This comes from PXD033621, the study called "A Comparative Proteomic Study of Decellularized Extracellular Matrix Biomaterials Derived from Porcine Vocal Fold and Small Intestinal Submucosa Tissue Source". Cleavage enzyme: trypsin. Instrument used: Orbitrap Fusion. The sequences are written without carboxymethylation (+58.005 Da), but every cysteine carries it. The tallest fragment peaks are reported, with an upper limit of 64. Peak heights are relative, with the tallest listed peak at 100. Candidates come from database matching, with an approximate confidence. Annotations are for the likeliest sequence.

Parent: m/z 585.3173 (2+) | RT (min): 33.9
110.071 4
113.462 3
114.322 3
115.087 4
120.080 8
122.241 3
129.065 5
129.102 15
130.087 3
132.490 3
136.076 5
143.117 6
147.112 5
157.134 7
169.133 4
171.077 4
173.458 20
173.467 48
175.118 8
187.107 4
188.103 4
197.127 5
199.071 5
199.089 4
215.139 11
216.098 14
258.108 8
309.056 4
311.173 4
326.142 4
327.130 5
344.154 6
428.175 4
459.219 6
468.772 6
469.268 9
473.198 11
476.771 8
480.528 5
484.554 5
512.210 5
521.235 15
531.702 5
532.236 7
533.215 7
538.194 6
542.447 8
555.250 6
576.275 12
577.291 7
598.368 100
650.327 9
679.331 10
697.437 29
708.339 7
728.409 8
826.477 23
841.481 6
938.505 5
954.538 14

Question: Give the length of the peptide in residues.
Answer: It has 10 residues.

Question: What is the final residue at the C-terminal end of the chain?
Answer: Arginine (R).

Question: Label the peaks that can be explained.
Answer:
175.118	y1+
598.368	y5+
697.437	y6+
826.477	y7+
954.538	y8+
216.098	b2+
344.154	b3+
473.198	b4+
468.772	y8-H2O++
199.071	b2-NH3+
326.142	b3-H2O+
327.130	b3-NH3+
188.103	a2+
169.133	internal VP-CO
197.127	internal VP
258.108	internal QE
311.173	internal PVN

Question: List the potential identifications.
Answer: TNQEVPVNIR (confidence 99%)

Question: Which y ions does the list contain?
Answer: y1, y5, y6, y7 and y8.

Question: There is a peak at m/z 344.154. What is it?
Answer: What appears at m/z 344.154 is b3+, namely the first 3 residues (TNQ), charge 1+.

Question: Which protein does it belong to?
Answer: Cytosolic non-specific dipeptidase (CNDP2, F1SNL7), residues 150 to 159; number of other genes with the same peptide: 1.

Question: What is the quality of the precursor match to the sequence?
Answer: The mass error is 0.0 ppm, as the calculated m/z is 585.3173.